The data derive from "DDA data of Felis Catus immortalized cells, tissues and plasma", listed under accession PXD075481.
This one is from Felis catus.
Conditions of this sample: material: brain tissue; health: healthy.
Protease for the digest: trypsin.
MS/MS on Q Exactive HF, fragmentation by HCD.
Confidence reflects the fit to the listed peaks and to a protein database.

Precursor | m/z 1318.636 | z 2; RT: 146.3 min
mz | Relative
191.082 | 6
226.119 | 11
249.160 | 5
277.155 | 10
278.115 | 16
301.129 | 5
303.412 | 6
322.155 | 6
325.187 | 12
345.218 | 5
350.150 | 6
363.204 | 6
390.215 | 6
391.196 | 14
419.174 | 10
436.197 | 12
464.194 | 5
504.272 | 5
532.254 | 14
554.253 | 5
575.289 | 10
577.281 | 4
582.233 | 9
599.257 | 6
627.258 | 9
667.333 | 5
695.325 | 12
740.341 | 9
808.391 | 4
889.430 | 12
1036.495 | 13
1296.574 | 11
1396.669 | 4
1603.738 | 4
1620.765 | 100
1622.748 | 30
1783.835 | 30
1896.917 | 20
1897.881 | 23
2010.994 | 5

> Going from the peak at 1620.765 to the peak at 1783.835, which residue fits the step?
The residue matching the gap of 163.070 is tyrosine (Y), residue mass 163.063.

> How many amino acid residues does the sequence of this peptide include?
Length: 21 residues.

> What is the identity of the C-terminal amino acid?
That is arginine (R).

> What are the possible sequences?
1. YWGGYILYPQVMEFWQGQTNR (prob. 99%)

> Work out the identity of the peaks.
226.119 = int PQ, 249.160 = int YI-28, 277.155 = int YI, 278.115 = int GGY, 301.129 = int WGG, 322.155 = a2, 325.187 = int PQV, 350.150 = b2, 390.215 = y3, 391.196 = int GGYI, 436.197 = a4, 464.194 = b4, 575.289 = y5, 627.258 = b5, 740.341 = b6, 889.430 = y7, 1036.495 = y8, 1296.574 = y10, 1603.738 = y13-17, 1620.765 = y13, 1783.835 = y14, 1896.917 = y15

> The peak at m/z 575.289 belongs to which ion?
The peak at m/z 575.289 is the ion y5, which here means the last 5 residues (GQTNR), charge 1+.

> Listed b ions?
b2, b4, b5 and b6.

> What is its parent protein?
pyridoxal 5'-phosphate synthase (PNPO, A0ABI8AJ43), residues 204 to 224.